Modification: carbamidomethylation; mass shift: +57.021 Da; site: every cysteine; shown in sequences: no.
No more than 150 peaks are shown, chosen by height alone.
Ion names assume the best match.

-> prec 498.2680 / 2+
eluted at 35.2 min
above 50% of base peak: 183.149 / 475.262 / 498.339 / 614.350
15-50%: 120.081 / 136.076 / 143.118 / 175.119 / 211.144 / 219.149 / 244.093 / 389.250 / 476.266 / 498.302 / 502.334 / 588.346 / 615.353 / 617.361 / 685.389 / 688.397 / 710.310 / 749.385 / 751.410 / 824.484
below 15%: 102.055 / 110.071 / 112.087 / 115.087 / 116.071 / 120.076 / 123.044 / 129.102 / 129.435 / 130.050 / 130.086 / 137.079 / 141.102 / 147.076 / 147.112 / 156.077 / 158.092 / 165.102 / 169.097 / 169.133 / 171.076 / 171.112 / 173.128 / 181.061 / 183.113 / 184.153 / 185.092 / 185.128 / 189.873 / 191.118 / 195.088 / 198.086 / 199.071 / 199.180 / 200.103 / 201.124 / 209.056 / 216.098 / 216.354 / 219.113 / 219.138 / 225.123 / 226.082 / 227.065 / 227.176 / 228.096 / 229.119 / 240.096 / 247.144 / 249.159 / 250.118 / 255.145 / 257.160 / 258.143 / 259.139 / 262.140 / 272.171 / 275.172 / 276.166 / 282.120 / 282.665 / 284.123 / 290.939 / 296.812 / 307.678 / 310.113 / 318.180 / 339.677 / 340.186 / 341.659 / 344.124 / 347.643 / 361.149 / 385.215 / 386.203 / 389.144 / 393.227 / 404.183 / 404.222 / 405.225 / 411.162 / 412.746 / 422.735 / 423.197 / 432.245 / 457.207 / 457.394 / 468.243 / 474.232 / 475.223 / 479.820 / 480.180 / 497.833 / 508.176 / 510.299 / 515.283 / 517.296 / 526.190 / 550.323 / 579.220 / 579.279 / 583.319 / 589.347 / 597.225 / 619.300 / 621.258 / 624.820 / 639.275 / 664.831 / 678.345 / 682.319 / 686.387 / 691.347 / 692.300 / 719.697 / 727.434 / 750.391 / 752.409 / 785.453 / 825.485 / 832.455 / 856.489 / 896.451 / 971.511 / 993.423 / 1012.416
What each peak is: 147.112 y1+ +K, 262.140 y2+ +D, 432.245 y4+ +GL, 579.279 y5+ +M(ox), 678.345 y6+ +V, 339.677 y6++, 749.385 y7+ +A, 896.451 y8+ +F, 247.144 b2+ +VF, 318.180 b3+ +A, 129.102 y1-H2O+, 130.086 y1-NH3+, 515.283 y5-CH4SO+, 614.350 y6-CH4SO+, 307.678 y6-CH4SO++, 685.389 y7-CH4SO+, 832.455 y8-CH4SO+, 219.149 a2+, 120.081 imm F, 615.353 y6-CH4SO+ isotope, 686.387 y7-CH4SO+ isotope, 750.391 y7+ isotope
ID: VFAVM(ox)GLDK
Confidence in the match: 90%
Other contenders: none
Molecular formula: C45H74N10O13S
Monoisotopic mass: 994.5158 Da
Precursor mass error: +5.7 ppm
Explained intensity: 20%
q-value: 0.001
Protein match: Aspartate--tRNA(Asp/Asn) ligase (aspS, P9WFW3)
Stretches of unproven order: G6-L7
Another precursor seems to contribute: LDGHTDAPADLLTR, 3+, precursor 498.92. Ions: 175.119 y1+, 229.119 b2+, 276.166 y2+, 389.250 y3+, 423.197 b4+, 502.334 y4+, 617.361 y5+, 639.275 b6+, 688.397 y6+, 710.310 b7+, 785.453 y7+, 856.489 y8+, 971.511 y9+, 993.423 b10+

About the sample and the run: The study's record names Homo sapiens and Mycobacterium tuberculosis H37Rv. The sample: material: exhaled breath condensate; extract: total protein, trypsin digest. Digestion was done with trypsin. Instrument | Q Exactive HF-X.